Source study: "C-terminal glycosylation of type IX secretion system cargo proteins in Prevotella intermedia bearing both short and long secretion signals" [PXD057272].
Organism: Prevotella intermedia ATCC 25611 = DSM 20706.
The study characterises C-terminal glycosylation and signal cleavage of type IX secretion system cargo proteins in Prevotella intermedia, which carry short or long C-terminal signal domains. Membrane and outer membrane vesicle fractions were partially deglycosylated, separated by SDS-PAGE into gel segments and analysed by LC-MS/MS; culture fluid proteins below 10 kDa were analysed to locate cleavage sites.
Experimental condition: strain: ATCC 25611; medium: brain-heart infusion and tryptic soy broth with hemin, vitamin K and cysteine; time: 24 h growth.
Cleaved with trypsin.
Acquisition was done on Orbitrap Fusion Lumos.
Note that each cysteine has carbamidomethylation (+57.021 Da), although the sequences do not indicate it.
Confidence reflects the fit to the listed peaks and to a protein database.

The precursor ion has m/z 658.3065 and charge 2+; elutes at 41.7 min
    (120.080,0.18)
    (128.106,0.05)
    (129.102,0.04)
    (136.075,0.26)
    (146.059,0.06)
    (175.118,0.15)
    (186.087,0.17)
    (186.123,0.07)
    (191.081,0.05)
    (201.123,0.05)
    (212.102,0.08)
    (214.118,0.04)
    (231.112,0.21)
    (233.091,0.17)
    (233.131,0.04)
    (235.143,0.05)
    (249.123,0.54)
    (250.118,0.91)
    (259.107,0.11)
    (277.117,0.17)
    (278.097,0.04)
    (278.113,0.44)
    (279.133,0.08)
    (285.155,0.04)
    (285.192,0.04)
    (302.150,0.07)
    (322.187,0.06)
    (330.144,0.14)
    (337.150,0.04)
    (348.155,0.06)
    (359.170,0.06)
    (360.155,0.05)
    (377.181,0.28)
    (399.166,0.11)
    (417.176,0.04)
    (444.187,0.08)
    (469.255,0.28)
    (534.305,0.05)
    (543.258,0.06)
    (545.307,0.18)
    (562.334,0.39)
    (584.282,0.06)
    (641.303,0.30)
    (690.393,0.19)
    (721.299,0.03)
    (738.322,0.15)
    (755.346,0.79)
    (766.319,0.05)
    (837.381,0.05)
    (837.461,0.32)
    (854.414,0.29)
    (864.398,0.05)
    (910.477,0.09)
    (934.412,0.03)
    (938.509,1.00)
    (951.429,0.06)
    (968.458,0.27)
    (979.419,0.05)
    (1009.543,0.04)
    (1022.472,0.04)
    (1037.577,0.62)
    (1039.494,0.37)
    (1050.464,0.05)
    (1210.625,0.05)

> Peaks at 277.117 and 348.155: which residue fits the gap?
The peaks are 71.038 apart, matching alanine (A) with residue mass 71.037.

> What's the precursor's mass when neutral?
1314.598 Da, found by subtracting 1.00728 from the m/z and multiplying the difference by 2.

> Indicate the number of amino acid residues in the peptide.
The peptide is 11 residues long.

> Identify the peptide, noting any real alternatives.
EFANVNGDFFR
Match confidence: 99%

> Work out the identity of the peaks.
immonium F = 120.080; y1 = 175.118; a2 = 249.123; b2-H2O = 259.107; b2 = 277.117; internal-ANV = 285.155; y2 = 322.187; b3-H2O = 330.144; b3 = 348.155; b4-H2O = 444.187; y3 = 469.255; b5-H2O = 543.258; y4 = 584.282; y5 = 641.303; y6-NH3 = 738.322; y6 = 755.346; y7-NH3 = 837.381; y7 = 854.414; y8-NH3 = 951.429; y8 = 968.458; y9-NH3 = 1022.472; y9 = 1039.494

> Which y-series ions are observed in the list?
y1, y2, y3, y4, y5, y6, y7, y8 and y9.

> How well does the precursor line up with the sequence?
The calculated m/z equals 658.3069; accordingly, the error equals -0.6 ppm.